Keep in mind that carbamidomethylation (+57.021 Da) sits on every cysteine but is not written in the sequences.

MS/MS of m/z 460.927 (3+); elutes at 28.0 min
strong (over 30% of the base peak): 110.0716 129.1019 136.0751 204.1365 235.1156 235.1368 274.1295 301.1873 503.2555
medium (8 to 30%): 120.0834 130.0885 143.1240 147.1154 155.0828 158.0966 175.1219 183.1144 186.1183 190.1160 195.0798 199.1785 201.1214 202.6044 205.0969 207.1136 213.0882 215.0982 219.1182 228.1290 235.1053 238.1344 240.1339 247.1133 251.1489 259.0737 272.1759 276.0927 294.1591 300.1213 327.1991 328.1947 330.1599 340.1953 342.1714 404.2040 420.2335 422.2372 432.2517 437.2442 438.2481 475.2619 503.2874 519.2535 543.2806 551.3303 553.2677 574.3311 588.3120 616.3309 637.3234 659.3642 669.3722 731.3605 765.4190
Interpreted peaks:
147.1154,y(1)+ +K
204.1365,y(2)+ +G
301.1873,y(3)+ +P
438.2481,y(4)+ +H
551.3303,y(5)+ +L
765.4190,y(7)+ +DV
404.2040,b(3)+ +KQM(+15.99)
202.6044,b(3)++
503.2555,b(4)+ +V
129.1019,y(1)-H2O+
130.0885,y(1)-NH3+
240.1339,b(2)-NH3+
110.0716,H immonium
Rank 1: KQM(+15.99)VIDVLHPGK
Match confidence: 0.99
Modifications: oxidation on M3
Calculated mass: 1379.7595 Da
Intensity explained: 32%
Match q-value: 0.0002
Source protein: Small ribosomal subunit protein eS24 (Rps24, P62849)
Organism: Mus musculus

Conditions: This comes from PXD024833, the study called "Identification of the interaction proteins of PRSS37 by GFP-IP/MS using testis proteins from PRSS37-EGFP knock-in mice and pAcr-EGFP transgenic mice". The sample under study is from Mus musculus. Conditions of this sample: material: testis; genotype: PRSS37-EGFP knock-in heterozygous; extract: anti-GFP immunoprecipitation. The digestion used trypsin. Data acquired on TripleTOF 5600.